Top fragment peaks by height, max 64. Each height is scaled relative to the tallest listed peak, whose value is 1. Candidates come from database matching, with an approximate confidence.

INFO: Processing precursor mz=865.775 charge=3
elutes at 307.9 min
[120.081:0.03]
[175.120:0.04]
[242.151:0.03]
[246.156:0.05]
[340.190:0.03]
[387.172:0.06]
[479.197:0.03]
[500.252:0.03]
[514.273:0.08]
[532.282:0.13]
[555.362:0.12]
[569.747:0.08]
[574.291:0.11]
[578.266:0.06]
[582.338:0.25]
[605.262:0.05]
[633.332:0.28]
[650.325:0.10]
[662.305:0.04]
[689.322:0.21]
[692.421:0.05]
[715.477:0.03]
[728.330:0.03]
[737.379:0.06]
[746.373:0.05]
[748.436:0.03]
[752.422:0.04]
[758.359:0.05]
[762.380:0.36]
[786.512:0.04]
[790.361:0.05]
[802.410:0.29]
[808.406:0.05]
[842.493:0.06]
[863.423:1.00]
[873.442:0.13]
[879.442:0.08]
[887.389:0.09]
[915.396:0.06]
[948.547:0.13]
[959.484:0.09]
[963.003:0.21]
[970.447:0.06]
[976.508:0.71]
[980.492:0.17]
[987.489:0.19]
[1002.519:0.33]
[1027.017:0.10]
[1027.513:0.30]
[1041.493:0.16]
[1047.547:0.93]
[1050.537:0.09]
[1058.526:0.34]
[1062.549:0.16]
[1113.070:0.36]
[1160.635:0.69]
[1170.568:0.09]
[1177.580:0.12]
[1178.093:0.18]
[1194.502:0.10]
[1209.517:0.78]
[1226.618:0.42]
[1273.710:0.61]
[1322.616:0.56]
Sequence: AAVETAEC[+57.0215]VNAAIILALTETGQTAR plus a sodium ion in place of a proton (+21.982 Da), site not determined - 90%
Source protein: Pyruvate kinase (BN1205_077720, A0A0F7UWM4)
Protein positions: 420-444
Neutral mass: 2594.303 Da
Peak labels:
863.423: y8
1047.547: y10
1209.517: b12
976.508: y9
1160.635: y11
1273.710: y12
1322.616: b13
1113.070: y21^2
762.380: y7
633.332: y6
1062.549: y20^2
532.282: y5
1177.580: y22^2
1027.017: y19^2
959.484: y9-NH3
514.273: y5-H2O
246.156: y2
175.120: y1
242.151: b3

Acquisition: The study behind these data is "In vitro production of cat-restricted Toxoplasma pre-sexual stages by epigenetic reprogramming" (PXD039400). Organisms in this study: Homo sapiens and Toxoplasma gondii RH. Sample conditions: strain: RH AP2XII-1 mAID / AP2XI-2 mAID; material: infected human foreskin fibroblast cells; genotype: AP2XII-1 and AP2XI-2 conditional double knockdown (auxin-inducible degron); treatment: indole-3-acetic acid (AP2 depletion); time: 48 h; medium: DMEM with 10% fetal bovine serum. Digestion enzyme: trypsin. The measurements were made on Q Exactive HF.